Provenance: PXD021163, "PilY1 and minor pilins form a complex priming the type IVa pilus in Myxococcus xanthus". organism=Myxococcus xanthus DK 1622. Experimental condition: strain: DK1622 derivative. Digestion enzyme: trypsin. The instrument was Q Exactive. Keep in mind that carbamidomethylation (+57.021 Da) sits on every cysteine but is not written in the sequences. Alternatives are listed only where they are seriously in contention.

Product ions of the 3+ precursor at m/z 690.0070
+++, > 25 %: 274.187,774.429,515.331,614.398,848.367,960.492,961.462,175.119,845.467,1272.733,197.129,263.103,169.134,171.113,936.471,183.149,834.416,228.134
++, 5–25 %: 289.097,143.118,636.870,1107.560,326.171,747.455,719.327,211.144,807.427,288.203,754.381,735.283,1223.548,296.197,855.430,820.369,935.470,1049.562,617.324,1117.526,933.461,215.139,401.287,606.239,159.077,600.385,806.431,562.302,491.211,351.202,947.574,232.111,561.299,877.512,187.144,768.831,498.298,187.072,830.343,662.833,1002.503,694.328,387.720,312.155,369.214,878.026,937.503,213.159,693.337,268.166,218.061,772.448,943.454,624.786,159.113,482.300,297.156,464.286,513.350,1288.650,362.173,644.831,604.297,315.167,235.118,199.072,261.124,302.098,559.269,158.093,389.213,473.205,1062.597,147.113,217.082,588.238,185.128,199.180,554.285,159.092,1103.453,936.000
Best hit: IPYTEDELFDACVNLLR - 99%
Mods: only the fixed ones
Molecular formula: C92H142N22O30S
Calculated monoisotopic mass: 2066.9983 Da
Precursor mass error: +0.4 ppm
Protein match: Branched-chain-amino-acid aminotransferase (ilvE, Q1D827)
Species: Myxococcus xanthus
Observed mass: 2066.999 Da
Order not fixed by the main ion series: I1-P2, Y3-E5
Assigned peaks: 175.119 y1; 288.203 y2; 401.287 y3; 515.331 y4; 614.398 y5; 774.429 y6; 387.720 y6²⁺; 845.467 y7; 960.492 y8; 1107.560 y9; 554.285 y9²⁺; 211.144 b2; 604.297 b5; 719.327 b6; 848.367 b7; 1223.548 b10; 158.093 y1-NH3; 183.149 a2; 820.369 a7; 362.173 internal-PYT; 491.211 internal-PYTE; 606.239 internal-PYTED; 735.283 internal-PYTEDE
Likely also present: VAGSPIGTIPIDSLFSPIRK/3 at m/z 690.07, with 147.113 y1; 171.113 b2; 228.134 b3; 315.167 b4; 513.350 y4; 600.385 y5; 747.455 y6; 947.574 y8; 1062.597 y9; 1272.733 y11